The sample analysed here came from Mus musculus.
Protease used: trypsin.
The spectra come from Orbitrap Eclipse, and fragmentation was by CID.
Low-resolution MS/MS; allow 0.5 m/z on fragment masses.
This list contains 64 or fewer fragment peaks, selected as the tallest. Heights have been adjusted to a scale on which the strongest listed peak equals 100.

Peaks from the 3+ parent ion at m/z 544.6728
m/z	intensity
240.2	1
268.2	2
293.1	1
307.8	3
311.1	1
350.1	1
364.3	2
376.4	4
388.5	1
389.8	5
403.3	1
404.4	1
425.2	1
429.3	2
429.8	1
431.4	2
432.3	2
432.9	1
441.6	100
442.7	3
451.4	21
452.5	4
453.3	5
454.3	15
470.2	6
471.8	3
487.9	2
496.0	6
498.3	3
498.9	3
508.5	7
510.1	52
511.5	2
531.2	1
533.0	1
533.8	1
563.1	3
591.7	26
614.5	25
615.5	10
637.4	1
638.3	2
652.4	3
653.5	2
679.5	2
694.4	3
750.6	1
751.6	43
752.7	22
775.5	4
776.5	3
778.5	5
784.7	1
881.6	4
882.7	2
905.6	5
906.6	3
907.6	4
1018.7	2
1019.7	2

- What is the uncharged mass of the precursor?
  It is 1630.997 Da, since (m/z − 1.00728) × 3 gives that value.

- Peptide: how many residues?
  Residue count: 9.

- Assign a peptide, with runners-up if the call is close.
  [TMTpro]-VTFVPGLYK[TMTpro], 99%

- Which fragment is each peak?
  y1 (451.4), y2 (614.5), y2++ (307.8), y5 (881.6), y5++ (441.6), b3 (652.4), b4 (751.6), b6 (905.6), b6++ (453.3), b7 (1018.7), b7++ (510.1), b8++ (591.7), y1 iso1 (452.5), y2 iso1 (615.5), b4 iso1 (752.7), y5 iso1 (882.7), b6 iso1 (906.6), b7 iso1 (1019.7)